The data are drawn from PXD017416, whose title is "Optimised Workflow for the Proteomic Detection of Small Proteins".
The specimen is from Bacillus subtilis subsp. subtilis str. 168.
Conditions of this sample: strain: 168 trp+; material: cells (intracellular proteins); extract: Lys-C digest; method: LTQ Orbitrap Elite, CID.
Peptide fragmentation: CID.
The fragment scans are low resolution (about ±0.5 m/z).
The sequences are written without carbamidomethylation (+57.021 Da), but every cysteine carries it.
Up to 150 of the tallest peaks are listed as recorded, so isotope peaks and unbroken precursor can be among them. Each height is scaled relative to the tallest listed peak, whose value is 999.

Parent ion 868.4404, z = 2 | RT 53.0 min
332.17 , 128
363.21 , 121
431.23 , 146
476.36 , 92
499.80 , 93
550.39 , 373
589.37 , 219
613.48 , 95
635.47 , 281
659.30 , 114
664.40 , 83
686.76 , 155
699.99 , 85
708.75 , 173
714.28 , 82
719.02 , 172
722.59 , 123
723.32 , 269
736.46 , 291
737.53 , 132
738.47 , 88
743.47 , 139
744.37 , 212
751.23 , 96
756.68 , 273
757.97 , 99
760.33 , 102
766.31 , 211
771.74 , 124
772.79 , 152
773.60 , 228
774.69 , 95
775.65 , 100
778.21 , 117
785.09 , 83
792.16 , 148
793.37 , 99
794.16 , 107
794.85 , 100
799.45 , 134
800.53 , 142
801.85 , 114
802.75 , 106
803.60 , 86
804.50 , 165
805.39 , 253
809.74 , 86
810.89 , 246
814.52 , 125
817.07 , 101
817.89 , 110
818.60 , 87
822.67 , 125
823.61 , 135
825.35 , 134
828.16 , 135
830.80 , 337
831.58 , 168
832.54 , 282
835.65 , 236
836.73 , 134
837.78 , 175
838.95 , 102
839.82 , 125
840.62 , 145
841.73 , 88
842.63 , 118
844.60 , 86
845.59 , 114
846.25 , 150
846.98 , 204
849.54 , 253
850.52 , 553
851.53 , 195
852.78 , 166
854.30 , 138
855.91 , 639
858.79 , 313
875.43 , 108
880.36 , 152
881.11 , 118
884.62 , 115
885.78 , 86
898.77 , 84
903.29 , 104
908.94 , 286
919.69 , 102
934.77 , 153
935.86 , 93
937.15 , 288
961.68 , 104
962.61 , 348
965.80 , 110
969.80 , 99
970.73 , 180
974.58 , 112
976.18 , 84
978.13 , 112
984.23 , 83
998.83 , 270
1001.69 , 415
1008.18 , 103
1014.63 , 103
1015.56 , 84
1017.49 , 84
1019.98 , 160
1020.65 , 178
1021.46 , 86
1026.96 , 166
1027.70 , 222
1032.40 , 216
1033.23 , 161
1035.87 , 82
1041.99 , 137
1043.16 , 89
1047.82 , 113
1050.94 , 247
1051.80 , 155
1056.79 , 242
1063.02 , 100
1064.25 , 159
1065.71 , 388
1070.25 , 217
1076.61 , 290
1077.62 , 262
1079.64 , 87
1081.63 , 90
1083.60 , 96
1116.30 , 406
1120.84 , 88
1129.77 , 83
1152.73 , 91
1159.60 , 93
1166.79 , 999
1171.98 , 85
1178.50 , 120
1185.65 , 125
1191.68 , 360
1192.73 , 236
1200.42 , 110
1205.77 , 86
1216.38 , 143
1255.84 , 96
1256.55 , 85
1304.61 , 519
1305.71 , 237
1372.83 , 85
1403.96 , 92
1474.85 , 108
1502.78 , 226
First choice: MEAVLDNPYILITDK via the M+1 peak
Confidence: toss-up, 60%
Not ruled out: MEAVLDN[+0.9840]PYILITDK, long shot, 15%
The extra dalton could be deamidation or an isotope peak.
Neutral mass: 1734.866 Da (M+1 peak)
Explained peaks under the best match: 332.17 b3, 363.21 y3, 431.23 b4, 476.36 y4, 589.37 y5, 659.30 b6, 858.79 parent-18^2, 962.61 y8, 1076.61 y9, 1191.68 y10, 1192.73 y10 iso1, 1304.61 y11, 1305.71 y11 iso1, 1372.83 b12, 1474.85 y13